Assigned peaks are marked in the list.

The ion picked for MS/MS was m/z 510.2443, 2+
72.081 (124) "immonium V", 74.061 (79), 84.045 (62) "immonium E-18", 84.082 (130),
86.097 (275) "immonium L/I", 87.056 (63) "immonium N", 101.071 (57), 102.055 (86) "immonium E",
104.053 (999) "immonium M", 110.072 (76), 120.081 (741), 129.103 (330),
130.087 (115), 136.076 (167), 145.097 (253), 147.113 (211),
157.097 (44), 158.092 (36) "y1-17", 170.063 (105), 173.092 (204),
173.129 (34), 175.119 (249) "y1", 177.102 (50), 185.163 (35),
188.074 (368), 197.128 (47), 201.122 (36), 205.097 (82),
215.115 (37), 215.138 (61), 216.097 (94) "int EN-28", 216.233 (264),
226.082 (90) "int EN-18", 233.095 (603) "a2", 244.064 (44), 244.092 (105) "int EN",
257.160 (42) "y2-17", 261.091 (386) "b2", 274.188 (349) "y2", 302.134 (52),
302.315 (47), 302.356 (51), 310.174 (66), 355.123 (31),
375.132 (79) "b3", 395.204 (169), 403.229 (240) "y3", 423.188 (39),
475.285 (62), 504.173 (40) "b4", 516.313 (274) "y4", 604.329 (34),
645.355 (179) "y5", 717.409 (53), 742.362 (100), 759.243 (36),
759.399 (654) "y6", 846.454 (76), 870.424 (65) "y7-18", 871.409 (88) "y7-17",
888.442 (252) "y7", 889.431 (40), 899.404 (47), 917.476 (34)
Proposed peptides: {"MENEIEVR": "99%"}
Chemical formula: C41H70N12O16S; Calculated monoisotopic mass: 1018.4753 Da; Error: -1.3 ppm; Explained intensity: 55%; Bond coverage: 7 of 7; Measured neutral mass: 1018.474 Da; Order taken from the database: none

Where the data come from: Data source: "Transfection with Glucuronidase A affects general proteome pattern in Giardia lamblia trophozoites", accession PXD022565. In terms of species, the sample is from Giardia duodenalis assemblage B. Sample details: strain: WBC6; material: trophozoites; genotype: wild type (untransfected); medium: modified TYI-S-33. Digest: trypsin. The instrument was Q Exactive HF, and the fragmentation method was HCD.